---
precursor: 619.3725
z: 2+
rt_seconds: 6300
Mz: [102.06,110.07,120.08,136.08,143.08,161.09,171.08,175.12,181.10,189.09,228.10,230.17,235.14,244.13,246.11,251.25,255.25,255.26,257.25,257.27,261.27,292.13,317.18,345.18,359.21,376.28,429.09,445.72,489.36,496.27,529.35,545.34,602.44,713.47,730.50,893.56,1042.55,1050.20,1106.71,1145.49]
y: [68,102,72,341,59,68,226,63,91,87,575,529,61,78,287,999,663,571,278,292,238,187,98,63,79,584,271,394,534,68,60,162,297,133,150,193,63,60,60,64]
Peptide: TSGVYQLLK(+229.16), very high
Formula: C54[13C]4H97N12[15N]O16
Theoretical neutral mass: 1236.7281 Da
Share of listed intensity explained: 46%
Bonds covered: 7 of 8
Neutral mass: 1236.730 Da
Matched peaks:
376.28 y(1)
228.10 b(3)-H2O
489.36 y(2)
230.17 tag ion
136.08 Y immonium
602.44 y(3)
246.11 b(3)
171.08 b(2)-H2O
893.56 y(5)
730.50 y(4)
713.47 y(4)-NH3
317.18 a(4)
189.09 b(2)
244.13 int(SGV)
161.09 a(2)
345.18 b(4)

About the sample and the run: Material from Cyprinodon variegatus was analysed. The sample: run type: fraction series; material: liver; sex: male; TMT mix: 5 ethinyl estradiol 100 ng/L pools and 5 solvent control (DMSO) pools; time: 7 days exposure. Digestion enzyme: trypsin. Instrument for these spectra: LTQ Orbitrap Elite.